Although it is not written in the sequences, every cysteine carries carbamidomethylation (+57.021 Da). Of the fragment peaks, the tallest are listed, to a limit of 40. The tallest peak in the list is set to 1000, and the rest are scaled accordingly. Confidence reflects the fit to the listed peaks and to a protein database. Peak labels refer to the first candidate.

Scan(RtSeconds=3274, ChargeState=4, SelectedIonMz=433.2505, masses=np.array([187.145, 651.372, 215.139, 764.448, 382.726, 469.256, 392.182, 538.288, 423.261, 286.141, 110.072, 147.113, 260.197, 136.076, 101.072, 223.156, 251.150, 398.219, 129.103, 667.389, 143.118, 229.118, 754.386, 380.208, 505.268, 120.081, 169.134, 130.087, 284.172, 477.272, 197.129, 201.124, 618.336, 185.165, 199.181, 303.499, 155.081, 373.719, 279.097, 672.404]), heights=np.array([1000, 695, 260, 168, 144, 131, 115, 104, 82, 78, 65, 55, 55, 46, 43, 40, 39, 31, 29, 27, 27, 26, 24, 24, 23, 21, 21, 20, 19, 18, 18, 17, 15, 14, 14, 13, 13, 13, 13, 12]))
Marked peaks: 147.113 [y_1]; 284.172 [y_2]; 667.389 [y_7]; 764.448 [y_8]; 382.726 [y_8++]; 251.150 [b_2]; 398.219 [b_3]; 469.256 [b_4]; 754.386 [b_7]; 129.103 [y_1-H2O]; 130.087 [y_1-NH3]; 380.208 [b_3-H2O]; 223.156 [a_2]; 286.141 [IGD internal]; 110.072 [imm(H)]; 120.081 [imm(F)]
Assignment: HIFAIGDIVPGAALAHK (0.99)
PTMs: none
Mass error: +3.1 ppm
Backbone bonds with an ion: 8 of 16
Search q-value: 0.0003
From protein: Dihydrolipoyl dehydrogenase (lpdA, A0ABT6TFS5)
Order not fixed by the main ion series: H1-I2, I5-D7, I8-V9, G11-A15

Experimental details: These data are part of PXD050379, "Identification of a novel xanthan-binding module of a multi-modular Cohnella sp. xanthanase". Sampled organism(s): Cohnella sp. Conditions of this sample: strain: 56 VKM B-36720; genome: JAZDQE000000000; material: culture supernatant (secretome); extract: in-gel tryptic digest. The peptides come from proteins digested with trypsin. The instrument in this experiment was Q Exactive HF; ions were fragmented by HCD.